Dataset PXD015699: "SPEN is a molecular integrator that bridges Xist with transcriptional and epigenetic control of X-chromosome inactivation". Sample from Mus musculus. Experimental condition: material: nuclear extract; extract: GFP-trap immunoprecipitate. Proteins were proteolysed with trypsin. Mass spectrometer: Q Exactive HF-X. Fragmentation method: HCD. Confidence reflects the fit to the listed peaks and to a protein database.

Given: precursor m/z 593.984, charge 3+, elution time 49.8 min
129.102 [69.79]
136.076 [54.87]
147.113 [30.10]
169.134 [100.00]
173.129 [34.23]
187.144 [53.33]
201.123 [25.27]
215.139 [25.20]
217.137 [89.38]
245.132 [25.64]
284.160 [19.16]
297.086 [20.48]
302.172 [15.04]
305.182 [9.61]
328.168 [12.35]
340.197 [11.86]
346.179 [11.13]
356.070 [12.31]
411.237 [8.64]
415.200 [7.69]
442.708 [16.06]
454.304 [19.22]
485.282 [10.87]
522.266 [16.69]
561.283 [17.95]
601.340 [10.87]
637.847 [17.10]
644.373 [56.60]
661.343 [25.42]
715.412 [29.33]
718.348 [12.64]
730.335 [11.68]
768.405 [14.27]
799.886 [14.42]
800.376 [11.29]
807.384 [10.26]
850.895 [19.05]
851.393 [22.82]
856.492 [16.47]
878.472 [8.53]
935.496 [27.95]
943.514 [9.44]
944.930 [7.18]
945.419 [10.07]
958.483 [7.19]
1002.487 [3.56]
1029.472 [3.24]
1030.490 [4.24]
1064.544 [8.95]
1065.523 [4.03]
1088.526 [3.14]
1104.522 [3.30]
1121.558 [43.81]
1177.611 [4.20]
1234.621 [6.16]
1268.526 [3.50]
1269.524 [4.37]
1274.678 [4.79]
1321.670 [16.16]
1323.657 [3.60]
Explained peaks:
m/z 147.113: y_1
m/z 305.182: y_3
m/z 644.373: y_6
m/z 715.412: y_7
m/z 878.472: y_8
m/z 935.496: y_9
m/z 1064.544: y_10
m/z 1121.558: y_11
m/z 561.283: y_11²⁺
m/z 1321.670: y_13
m/z 661.343: y_13²⁺
m/z 768.405: y_15²⁺
m/z 245.132: b_2
m/z 346.179: b_3
m/z 1065.523: b_10
m/z 129.102: y_1-H2O
m/z 1104.522: y_11-NH3
m/z 328.168: b_3-H2O
m/z 217.137: a_2
m/z 173.129: IS-CO internal
m/z 187.144: TI-CO internal
m/z 201.123: IS internal
m/z 215.139: TI internal
m/z 284.160: TIS-H2O internal
m/z 302.172: TIS internal
m/z 340.197: PNK internal
m/z 411.237: APNK internal
m/z 136.076: imm. Y
Top hit: IMTISIGEGYAPNKASK
Chance of being right: 99%
PTMs: none
Theoretical neutral mass: 1778.9237 Da
Matched intensity: 64%
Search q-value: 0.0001
From protein: Plakophilin-2 (Pkp2, Q9CQ73)
Position in protein: 736-752
Species: Mus musculus